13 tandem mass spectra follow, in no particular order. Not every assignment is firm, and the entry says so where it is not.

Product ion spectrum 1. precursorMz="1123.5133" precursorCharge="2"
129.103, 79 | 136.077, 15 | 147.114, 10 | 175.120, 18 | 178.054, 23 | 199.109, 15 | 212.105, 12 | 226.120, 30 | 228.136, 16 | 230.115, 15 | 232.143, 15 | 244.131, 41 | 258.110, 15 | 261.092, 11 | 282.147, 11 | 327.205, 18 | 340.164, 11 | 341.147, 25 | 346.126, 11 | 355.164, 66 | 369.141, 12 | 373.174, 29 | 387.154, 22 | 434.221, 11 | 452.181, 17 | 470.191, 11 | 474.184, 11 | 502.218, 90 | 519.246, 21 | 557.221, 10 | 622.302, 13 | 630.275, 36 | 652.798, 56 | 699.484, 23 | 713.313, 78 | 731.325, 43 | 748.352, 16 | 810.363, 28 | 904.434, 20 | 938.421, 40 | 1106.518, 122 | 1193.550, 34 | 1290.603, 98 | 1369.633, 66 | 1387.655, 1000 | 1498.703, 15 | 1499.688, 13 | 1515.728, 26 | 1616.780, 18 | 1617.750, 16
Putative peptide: (cam)-VSEEQTQPPSPAGAGMSTAMGR
Reliability: 0.70
Not ruled out: nothing close
Ions assigned: a1 (129.103); y1 (175.120); int QT-H2O (212.105); b2-H2O (226.120); int QT (230.115); y2 (232.143); b2 (244.131); int EQ (258.110); int PPS (282.147); int SEE (346.126); b3-H2O (355.164); int EEQ-H2O (369.141); b3 (373.174); int EEQ (387.154); y4 (434.221); int SEEQ (474.184); b4 (502.218); y6 (622.302); b5 (630.275); b6-H2O (713.313); b6 (731.325); y8 (810.363); y10 (938.421); y12 (1106.518); y13 (1193.550); y14 (1290.603); y15-H2O (1369.633); y15 (1387.655); y16 (1515.728)

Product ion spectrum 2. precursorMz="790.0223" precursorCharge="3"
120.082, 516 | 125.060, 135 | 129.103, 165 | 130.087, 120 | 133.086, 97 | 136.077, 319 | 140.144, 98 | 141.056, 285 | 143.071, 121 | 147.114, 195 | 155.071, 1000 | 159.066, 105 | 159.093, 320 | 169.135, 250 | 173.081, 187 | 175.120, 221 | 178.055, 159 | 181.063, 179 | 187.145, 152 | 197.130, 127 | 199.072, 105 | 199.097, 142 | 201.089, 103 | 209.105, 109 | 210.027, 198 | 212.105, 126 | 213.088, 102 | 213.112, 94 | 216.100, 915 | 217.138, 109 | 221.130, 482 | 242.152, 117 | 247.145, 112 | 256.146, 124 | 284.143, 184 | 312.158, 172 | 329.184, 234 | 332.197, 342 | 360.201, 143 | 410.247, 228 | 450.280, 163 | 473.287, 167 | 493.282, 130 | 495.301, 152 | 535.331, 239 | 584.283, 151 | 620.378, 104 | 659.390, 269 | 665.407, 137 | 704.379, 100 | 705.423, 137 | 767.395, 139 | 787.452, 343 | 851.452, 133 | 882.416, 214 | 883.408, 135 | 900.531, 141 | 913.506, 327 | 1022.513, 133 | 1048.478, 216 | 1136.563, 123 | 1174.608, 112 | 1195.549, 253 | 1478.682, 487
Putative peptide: SQLMETAEPWFSTFEHDGQK
Reliability: 0.90
Not ruled out: nothing close
Modifications: none; Calculated mass: 2367.0478 Da; Cleavages seen: 8 of 19; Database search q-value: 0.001; Source protein: TBC1 domain family member 5 (TBC1D5, Q92609)
Ions assigned: immonium F (120.082); y1-H2O (129.103); y1-NH3 (130.087); y1 (147.114); immonium W (159.093); b2-NH3 (199.072); b2 (216.100); b3-NH3 (312.158); b3 (329.184); y3 (332.197); y5 (584.283); y9 (1048.478); y10 (1195.549); y12 (1478.682)

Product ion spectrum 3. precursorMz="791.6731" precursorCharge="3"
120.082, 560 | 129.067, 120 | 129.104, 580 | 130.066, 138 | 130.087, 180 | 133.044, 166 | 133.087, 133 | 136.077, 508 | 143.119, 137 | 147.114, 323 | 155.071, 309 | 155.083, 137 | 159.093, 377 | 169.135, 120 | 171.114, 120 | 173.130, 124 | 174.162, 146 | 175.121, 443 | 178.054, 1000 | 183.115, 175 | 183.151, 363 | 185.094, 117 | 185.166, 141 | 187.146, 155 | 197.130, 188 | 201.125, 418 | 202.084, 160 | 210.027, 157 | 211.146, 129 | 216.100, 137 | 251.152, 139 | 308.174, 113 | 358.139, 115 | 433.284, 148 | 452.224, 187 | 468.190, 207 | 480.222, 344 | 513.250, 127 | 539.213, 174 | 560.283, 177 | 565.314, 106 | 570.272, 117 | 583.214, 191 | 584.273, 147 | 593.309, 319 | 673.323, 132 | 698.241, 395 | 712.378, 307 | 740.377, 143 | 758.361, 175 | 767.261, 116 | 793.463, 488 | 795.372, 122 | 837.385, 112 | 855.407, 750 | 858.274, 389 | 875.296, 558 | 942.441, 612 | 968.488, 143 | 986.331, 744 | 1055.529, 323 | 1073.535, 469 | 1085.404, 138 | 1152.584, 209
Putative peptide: SNEHDDC(cam)QVTNPSTGHLFDLS
Reliability: 0.90
Not ruled out: nothing close
Modifications: carbamidomethylation on C7; Calculated mass: 2371.9975 Da; Cleavages seen: 8 of 20; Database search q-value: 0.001; Source protein: Cation-independent mannose-6-phosphate receptor (IGF2R, P11717)
Ions assigned: immonium F (120.082); immonium C(cam) (133.044); y2-H2O (201.125); b2 (202.084); int GHL (308.174); b4 (468.190); int PSTGH (480.222); int HLFD (513.250); b5 (583.214); int PSTGHL (593.309); b6 (698.241); b7 (858.274); b8 (986.331); y10-H2O (1055.529); y10 (1073.535); b9 (1085.404)

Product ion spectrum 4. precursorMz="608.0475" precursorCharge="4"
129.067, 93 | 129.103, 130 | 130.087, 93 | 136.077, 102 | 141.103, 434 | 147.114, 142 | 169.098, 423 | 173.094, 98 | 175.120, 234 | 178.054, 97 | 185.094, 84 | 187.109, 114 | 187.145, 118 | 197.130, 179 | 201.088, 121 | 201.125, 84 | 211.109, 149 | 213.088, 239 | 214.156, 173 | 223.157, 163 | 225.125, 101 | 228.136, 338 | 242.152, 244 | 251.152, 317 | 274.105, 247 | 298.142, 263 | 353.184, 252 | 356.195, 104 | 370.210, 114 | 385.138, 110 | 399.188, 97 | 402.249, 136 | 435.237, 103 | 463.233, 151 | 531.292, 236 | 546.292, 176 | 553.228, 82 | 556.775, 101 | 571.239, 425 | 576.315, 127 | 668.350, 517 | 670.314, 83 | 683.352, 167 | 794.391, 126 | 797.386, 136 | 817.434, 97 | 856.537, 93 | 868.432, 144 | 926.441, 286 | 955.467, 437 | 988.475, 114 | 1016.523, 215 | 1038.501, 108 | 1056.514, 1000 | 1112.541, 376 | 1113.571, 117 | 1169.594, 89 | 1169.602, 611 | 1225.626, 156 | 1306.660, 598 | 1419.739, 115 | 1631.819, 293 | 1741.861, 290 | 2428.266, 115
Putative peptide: PAETGDVQPDIHLTSAEHENLR
Reliability: 0.99
Not ruled out: nothing close
Modifications: none; Calculated mass: 2428.1619 Da; Cleavages seen: 16 of 21; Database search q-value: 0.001; Source protein: PH and SEC7 domain-containing protein 4 (PSD4, Q8NDX1)
Ions assigned: a2 (141.103); b2 (169.098); int AE-CO (173.094); y1 (175.120); int PD-CO (185.094); int AE (201.088); int PD (213.088); int IH-CO (223.157); int VQ (228.136); int IH (251.152); int TGD (274.105); b3 (298.142); b4 (399.188); y3 (402.249); int PDIH (463.233); y4 (531.292); b6-H2O (553.228); b6 (571.239); int PDIHL (576.315); y5 (668.350); b7 (670.314); y7 (868.432); y8 (955.467); y9-H2O (1038.501); y9 (1056.514); y10 (1169.594); y11 (1306.660); y12 (1419.739); y14 (1631.819); y15-H2O (1741.861)

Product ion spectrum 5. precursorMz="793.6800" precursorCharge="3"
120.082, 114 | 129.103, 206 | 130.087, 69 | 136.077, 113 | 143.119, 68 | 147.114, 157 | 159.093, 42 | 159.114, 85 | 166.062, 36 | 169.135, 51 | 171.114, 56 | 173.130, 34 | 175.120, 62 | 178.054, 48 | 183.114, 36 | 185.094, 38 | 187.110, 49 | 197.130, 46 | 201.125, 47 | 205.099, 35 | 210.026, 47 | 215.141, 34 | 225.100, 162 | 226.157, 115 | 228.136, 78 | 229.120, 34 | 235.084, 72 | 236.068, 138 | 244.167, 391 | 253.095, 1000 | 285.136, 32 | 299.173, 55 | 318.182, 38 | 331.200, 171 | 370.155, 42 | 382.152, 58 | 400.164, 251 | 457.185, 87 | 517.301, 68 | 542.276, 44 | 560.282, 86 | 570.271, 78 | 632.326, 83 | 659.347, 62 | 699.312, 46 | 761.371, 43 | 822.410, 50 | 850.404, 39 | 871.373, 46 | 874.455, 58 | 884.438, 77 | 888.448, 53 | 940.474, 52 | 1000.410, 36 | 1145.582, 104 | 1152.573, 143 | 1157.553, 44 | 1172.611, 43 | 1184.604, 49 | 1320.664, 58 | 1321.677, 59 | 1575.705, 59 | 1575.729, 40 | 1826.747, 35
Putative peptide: unknown

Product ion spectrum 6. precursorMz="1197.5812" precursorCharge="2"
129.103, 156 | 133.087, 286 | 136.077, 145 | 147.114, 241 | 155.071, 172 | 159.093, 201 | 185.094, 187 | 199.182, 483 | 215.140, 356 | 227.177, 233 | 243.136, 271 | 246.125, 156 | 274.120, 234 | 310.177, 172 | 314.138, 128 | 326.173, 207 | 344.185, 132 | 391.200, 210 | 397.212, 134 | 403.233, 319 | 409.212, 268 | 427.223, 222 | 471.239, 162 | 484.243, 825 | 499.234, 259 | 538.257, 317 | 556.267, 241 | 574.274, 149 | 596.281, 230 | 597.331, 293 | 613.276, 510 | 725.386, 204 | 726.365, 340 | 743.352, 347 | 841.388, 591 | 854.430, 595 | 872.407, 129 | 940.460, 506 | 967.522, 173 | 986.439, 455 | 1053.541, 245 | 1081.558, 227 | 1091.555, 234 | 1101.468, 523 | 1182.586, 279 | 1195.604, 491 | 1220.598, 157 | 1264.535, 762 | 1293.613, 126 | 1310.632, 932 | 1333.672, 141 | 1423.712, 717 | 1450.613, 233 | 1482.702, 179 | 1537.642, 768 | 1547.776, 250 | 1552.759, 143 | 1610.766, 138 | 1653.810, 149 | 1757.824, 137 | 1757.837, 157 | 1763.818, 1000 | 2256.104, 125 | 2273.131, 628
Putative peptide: IEPGSLNEEPFMKTEGNGVDTK with an M+2 precursor
Reliability: 0.70
Not ruled out: nothing close
Ions assigned: y1-H2O (129.103); y1 (147.114); a2 (215.140); b2 (243.136); b4 (397.212); b5 (484.243); b6 (597.331); y15++ (841.388); y13 (1423.712); y14 (1552.759)

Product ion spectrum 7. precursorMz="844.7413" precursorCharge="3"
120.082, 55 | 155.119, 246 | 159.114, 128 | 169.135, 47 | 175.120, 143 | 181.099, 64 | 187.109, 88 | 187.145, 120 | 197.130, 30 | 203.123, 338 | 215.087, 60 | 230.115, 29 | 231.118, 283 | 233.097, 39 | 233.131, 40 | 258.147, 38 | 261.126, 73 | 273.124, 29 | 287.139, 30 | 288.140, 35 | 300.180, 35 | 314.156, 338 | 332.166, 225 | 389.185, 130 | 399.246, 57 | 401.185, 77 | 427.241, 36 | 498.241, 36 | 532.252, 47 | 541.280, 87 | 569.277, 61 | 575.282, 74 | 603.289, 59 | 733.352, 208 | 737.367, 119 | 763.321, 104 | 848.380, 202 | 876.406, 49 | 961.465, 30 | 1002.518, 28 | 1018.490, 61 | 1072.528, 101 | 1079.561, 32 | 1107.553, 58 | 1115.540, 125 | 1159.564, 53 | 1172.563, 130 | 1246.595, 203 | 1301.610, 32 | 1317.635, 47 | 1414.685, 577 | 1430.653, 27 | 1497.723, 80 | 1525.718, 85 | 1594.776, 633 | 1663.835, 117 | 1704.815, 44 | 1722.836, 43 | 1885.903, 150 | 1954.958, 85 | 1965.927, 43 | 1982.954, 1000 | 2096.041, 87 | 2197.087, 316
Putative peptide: AGEAFRLEADVSGRPPPTMEWSK with an M+1 precursor
Reliability: 0.20
Not ruled out: MVAGANFYIVGRDPAGM(ox)PHPETGK with an M+1 precursor [0.05]
Ions assigned, assuming the first: immonium F (120.082); a3 (230.115); y9 (1072.528); b11 (1159.564); b12 (1246.595); b19-NH3 (1965.927); b19 (1982.954)

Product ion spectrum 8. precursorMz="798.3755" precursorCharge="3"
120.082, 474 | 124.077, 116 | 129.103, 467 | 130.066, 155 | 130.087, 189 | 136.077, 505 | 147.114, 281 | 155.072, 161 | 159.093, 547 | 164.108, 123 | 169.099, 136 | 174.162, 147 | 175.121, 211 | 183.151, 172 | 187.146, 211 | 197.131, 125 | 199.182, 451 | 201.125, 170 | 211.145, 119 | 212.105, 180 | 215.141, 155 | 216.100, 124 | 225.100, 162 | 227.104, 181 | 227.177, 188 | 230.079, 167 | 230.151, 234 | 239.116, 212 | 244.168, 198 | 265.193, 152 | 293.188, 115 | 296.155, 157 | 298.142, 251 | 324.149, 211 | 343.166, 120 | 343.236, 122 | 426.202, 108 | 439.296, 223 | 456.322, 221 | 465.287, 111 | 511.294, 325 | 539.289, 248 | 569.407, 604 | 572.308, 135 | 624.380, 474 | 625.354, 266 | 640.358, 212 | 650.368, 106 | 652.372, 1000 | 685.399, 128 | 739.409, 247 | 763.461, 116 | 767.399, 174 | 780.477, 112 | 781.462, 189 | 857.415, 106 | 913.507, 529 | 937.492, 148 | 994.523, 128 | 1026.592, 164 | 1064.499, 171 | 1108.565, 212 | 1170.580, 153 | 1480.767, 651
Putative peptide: QDGSQEAPEAPLSSELEPFHPK
Reliability: 0.50
Not ruled out: nothing close
Ions assigned: immonium F (120.082); y1-H2O (129.103); y1-NH3 (130.087); y1 (147.114); a2 (216.100); y2 (244.168); y5 (625.354); y10 (1170.580)

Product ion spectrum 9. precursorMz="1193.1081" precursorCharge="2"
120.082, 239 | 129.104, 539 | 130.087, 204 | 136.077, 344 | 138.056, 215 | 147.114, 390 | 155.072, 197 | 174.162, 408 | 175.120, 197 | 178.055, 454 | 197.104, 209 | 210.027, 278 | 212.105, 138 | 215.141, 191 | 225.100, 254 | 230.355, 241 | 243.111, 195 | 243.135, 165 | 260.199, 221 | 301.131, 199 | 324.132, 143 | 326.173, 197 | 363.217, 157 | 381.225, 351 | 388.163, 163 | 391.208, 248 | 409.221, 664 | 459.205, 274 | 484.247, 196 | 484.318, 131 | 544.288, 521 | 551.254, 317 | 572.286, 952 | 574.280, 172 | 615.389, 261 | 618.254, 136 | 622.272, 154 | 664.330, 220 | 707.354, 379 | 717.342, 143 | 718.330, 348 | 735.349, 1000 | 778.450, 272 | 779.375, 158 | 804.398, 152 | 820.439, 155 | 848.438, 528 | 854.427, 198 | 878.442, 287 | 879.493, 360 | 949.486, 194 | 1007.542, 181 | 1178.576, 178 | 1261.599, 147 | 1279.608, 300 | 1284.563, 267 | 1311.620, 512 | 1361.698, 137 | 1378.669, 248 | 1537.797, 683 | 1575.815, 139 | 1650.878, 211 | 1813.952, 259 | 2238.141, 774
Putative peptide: IASHYYITNDTVQTYNQLLK
Reliability: 0.99
Not ruled out: nothing close
Modifications: none; Calculated mass: 2384.2012 Da; Cleavages seen: 12 of 19; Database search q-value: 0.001; Source protein: U5 small nuclear ribonucleoprotein 200 kDa helicase (SNRNP200, O75643)
Ions assigned: y1-H2O (129.104); y1-NH3 (130.087); immonium Y (136.077); y1 (147.114); int SH-CO (197.104); int IT (215.141); int SH (225.100); int NQ (243.111); y2 (260.199); int HY (301.131); a4 (381.225); int SHY (388.163); b4-H2O (391.208); b4 (409.221); int ASHY (459.205); y4-NH3 (484.318); b5 (572.286); y5 (615.389); a6 (707.354); b6-H2O (717.342); b6 (735.349); y6 (778.450); b14++ (804.398); a7 (820.439); b7 (848.438); y7 (879.493); b8 (949.486); b11-H2O (1261.599); b11 (1279.608); b12 (1378.669); y13 (1537.797); y14 (1650.878); y15 (1813.952)

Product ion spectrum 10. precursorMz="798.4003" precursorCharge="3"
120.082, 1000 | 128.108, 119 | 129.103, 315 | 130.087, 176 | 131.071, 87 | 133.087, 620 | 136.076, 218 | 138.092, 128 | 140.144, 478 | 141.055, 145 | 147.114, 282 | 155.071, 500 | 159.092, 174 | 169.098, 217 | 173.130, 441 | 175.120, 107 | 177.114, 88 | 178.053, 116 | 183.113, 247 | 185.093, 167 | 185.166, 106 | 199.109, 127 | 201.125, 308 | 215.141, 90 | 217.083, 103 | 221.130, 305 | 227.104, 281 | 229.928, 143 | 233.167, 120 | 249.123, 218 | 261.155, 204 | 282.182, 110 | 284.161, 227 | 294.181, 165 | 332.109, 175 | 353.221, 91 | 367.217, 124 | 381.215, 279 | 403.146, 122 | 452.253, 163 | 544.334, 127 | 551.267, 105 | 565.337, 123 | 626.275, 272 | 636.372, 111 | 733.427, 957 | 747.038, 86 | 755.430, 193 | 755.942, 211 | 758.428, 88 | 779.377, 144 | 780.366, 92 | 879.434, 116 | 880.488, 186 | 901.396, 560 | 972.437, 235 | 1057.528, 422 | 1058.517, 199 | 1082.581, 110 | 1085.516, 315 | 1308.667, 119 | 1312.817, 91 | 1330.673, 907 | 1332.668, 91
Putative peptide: VTTFVSEDALPETTFPALASFK with a sodium ion in place of a proton (+21.982 Da) (unlocalised)
Reliability: 0.90
Not ruled out: nothing close
Source protein: Synergin gamma (SYNRG, Q9UMZ2)
Ions assigned: immonium F (120.082); y1-H2O (129.103); y1-NH3 (130.087); y1 (147.114); int PA (169.098); a2 (173.130); b2-H2O (183.113); int PE-CO (199.109); b2 (201.125); int TF-CO (221.130); int PE (227.104); int TF (249.123); int ALP (282.182); b3-H2O (284.161); y2 (294.181); int PALA (353.221); y7++ (367.217); y3 (381.215); y4 (452.253); y5 (565.337); y6 (636.372); y7 (733.427); y8 (880.488); b8 (901.396); b9 (972.437); a10 (1057.528); y10 (1082.581); b10 (1085.516); y12 (1308.667)

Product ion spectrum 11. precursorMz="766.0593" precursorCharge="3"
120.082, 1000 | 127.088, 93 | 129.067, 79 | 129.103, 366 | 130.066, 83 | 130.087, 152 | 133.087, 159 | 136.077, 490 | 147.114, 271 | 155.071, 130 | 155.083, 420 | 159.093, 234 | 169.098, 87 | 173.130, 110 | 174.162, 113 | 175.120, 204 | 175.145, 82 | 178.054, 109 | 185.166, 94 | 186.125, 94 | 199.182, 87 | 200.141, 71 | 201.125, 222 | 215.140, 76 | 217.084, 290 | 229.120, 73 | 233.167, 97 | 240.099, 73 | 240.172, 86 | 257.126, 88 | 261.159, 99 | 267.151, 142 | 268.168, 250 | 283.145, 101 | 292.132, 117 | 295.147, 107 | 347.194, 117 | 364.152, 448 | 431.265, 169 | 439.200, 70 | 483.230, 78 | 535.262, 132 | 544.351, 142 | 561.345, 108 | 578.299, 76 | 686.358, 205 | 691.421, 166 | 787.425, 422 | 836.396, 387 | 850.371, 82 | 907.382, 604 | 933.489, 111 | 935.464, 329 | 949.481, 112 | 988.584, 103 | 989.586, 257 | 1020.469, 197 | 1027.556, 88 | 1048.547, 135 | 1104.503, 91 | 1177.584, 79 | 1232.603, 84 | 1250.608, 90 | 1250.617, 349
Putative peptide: PGIFYQQVLPDNHPTEEALK
Reliability: 0.85
Not ruled out: nothing close
Modifications: none; Calculated mass: 2295.1535 Da; Cleavages seen: 7 of 19; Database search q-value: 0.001; Source protein: Centrosome-associated protein ALMS1 (ALMS1, Q8TCU4)
Ions assigned: immonium F (120.082); a2 (127.088); y1-H2O (129.103); y1-NH3 (130.087); immonium Y (136.077); y1 (147.114); b2 (155.083); a3 (240.172); b3 (268.168); int FYQ (439.200); b5 (578.299); y7 (787.425); b8 (933.489); y11-H2O (1232.603); y11 (1250.608)

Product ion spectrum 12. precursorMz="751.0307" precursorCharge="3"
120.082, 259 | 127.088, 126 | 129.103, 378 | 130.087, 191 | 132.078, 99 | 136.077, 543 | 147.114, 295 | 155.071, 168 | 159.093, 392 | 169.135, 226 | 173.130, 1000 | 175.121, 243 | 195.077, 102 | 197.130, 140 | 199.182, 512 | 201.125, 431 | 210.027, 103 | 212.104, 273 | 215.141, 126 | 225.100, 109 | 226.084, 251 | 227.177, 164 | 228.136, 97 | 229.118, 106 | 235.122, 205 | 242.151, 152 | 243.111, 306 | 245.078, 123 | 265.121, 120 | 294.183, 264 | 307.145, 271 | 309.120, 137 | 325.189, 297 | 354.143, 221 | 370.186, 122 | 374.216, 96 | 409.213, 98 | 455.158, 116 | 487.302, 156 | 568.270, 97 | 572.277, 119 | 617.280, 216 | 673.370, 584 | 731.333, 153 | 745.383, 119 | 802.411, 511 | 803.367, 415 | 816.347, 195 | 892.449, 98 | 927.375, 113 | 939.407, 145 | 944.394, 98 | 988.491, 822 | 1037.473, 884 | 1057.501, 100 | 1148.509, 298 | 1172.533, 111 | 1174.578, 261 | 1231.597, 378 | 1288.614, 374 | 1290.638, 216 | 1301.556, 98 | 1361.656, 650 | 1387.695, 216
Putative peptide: IEHEIKSLEDLQDEYDFK
Reliability: 0.99
Not ruled out: nothing close
Modifications: none; Calculated mass: 2250.0692 Da; Cleavages seen: 9 of 17; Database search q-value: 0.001; Source protein: Signal transducer and activator of transcription 1-alpha/beta (STAT1, P42224)
Ions assigned: immonium F (120.082); y1-H2O (129.103); y1-NH3 (130.087); immonium Y (136.077); y1 (147.114); a2 (215.141); y2 (294.183); y3 (409.213); y4 (572.277); y6 (816.347); y7-NH3 (927.375); y7 (944.394); y8 (1057.501); y9 (1172.533); b11-NH3 (1290.638); y10 (1301.556)

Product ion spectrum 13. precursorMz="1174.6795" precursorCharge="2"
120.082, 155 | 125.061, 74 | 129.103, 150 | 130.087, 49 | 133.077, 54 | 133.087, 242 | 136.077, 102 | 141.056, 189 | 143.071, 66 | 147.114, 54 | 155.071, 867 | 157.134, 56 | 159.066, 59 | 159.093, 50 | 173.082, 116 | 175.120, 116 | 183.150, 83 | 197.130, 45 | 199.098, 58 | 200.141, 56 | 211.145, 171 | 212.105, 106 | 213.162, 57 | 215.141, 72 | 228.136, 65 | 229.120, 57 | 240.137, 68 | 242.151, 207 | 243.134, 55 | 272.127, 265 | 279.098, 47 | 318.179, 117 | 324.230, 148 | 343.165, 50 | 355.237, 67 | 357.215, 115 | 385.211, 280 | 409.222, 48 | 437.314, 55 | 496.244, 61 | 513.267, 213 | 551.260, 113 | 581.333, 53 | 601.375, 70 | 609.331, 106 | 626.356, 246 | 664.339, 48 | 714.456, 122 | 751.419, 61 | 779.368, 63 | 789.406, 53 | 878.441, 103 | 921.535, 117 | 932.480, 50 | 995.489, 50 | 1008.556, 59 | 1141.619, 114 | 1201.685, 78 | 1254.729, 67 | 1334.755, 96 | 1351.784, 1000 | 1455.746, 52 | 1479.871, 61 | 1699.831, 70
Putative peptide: GDVIQIIEKPPVGTWLGLLNGK with an M+1 precursor
Reliability: 0.99
Not ruled out: nothing close
Modifications: none; Calculated mass: 2346.3311 Da; Cleavages seen: 11 of 21; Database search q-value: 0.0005; Source protein: SAM and SH3 domain-containing protein 3 (SASH3, O75995)
Ions assigned: y1-H2O (129.103); y1-NH3 (130.087); y1 (147.114); immonium W (159.093); b3 (272.127); y3 (318.179); int IQI (355.237); a4 (357.215); b4 (385.211); b5-NH3 (496.244); b5 (513.267); y6 (601.375); b6-NH3 (609.331); b6 (626.356); y7 (714.456); y12 (1254.729); y13-NH3 (1334.755); y13 (1351.784); y14 (1479.871)

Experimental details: The material is from Homo sapiens. Digestion enzyme: trypsin. Instrument for these spectra: Q Exactive. Charge deconvolution was applied to those fragments whose charge was readable.